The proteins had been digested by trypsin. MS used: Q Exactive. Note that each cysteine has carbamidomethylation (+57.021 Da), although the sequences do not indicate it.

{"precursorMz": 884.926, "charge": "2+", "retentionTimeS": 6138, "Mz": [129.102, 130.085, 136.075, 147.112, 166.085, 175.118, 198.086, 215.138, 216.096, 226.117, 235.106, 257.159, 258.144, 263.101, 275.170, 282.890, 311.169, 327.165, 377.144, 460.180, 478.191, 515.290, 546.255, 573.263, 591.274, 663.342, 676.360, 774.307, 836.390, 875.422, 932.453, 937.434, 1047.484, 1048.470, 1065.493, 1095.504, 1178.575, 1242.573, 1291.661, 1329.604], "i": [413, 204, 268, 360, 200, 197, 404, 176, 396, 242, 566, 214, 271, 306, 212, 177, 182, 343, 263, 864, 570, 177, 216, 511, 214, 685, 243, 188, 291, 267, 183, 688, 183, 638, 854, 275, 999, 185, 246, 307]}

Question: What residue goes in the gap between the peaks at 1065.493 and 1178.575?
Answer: A difference of 113.082 is observed; it matches leucine or isoleucine (L/I), residue mass 113.084.

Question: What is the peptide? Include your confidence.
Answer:
1. DFNTLIQTCSSNIQK, probability 90%

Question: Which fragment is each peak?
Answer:
129.102	y1-H2O
130.085	y1-NH3
147.112	y1
198.086	internal NT-H2O
215.138	internal TL
216.096	internal NT
235.106	a2
257.159	y2-H2O
258.144	y2-NH3
263.101	b2
275.170	y2
377.144	b3
460.180	b4-H2O
478.191	b4
573.263	b5-H2O
591.274	b5
676.360	y6
836.390	y7
937.434	y8
1047.484	y9-H2O
1048.470	y9-NH3
1065.493	y9
1178.575	y10
1291.661	y11